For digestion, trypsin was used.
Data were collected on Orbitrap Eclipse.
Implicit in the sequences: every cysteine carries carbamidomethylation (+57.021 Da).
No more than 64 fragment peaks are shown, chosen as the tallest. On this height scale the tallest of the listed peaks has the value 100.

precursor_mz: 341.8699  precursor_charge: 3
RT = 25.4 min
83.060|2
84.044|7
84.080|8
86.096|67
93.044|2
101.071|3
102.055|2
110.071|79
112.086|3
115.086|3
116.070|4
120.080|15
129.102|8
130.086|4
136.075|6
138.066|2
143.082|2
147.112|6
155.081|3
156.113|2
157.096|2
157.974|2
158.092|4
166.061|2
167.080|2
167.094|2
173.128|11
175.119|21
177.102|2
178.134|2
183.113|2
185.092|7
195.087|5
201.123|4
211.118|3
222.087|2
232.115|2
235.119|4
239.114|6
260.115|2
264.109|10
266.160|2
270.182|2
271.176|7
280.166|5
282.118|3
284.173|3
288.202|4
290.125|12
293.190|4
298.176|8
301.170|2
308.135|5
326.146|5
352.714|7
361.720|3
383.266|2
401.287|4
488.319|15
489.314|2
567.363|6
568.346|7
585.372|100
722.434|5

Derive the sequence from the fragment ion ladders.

The neutral mass of the precursor (m/z 341.8699, 3+) is 1022.588 Da.

Reading the y ions from the C-terminus, with water plus a proton (19.018) as the start:
y1 175.119: +156.101 = R
y2 288.202: +113.083 = L/I
y3 401.287: +113.085 = L/I
y4 488.319: +87.032 = S
y5 585.372: +97.053 = P
y6 722.434: +137.062 = H
What is left from the last y ion to MH+: 301.16 = a gap of unknown composition

The steps fix {301.16}HPSLLR, where a mass stands for residues that they leave open. Leu and Ile weigh the same, so both are written L.

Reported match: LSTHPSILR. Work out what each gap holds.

LST weighs 301.164, for the gap of 301.16.
The peptide's calculated mass is 1022.587 Da.

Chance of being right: 99%
Fragment matches:
86.096 Imm-L/I
110.071 Imm-H
112.086 Imm-R-NH3
157.096 internal PS-CO
158.092 y1-NH3+
167.080 internal PS-H2O
173.128 a2+
175.119 y1+
183.113 b2-H2O+
185.092 internal PS
201.123 b2+
211.118 internal TH-CO
235.119 internal HP
239.114 internal TH
271.176 y2-NH3+
280.166 internal PSI-H2O
288.202 y2+
293.190 y5++
298.176 internal PSI
308.135 internal STH-H2O
326.146 internal STH
352.714 y6-H2O++
361.720 y6++
401.287 y3+
488.319 y4+
567.363 y5-H2O+
568.346 y5-NH3+
585.372 y5+
722.434 y6+